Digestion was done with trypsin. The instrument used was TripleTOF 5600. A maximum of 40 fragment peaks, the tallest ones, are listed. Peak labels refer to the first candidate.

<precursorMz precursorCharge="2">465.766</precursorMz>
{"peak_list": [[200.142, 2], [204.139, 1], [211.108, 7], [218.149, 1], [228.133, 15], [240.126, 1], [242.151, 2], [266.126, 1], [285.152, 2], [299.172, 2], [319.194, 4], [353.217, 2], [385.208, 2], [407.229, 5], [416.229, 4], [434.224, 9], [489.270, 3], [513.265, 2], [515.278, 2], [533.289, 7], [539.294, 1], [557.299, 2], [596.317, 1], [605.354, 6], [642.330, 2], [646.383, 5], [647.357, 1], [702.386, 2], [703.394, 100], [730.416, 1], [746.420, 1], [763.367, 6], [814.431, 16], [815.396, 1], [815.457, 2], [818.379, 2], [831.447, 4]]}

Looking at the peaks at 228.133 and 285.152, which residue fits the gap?
The match is glycine (G): gap 57.019, residue mass 57.021.

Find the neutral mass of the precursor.
The neutral mass is 929.517 Da, from (m/z − 1.00728) × 2.

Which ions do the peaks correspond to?
200.142 a2+
211.108 b2-NH3+
218.149 y2+
228.133 b2+
285.152 b3+
319.194 y3+
385.208 internal GLVD
407.229 y8-H2O++
416.229 y8++
434.224 y4+
515.278 y5-H2O+
533.289 y5+
646.383 y6+
703.394 y7+
814.431 y8-NH3+
831.447 y8+

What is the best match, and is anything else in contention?
VQGLVDTAK
Estimated confidence: secure

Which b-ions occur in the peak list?
b2 and b3.

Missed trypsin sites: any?
No, none.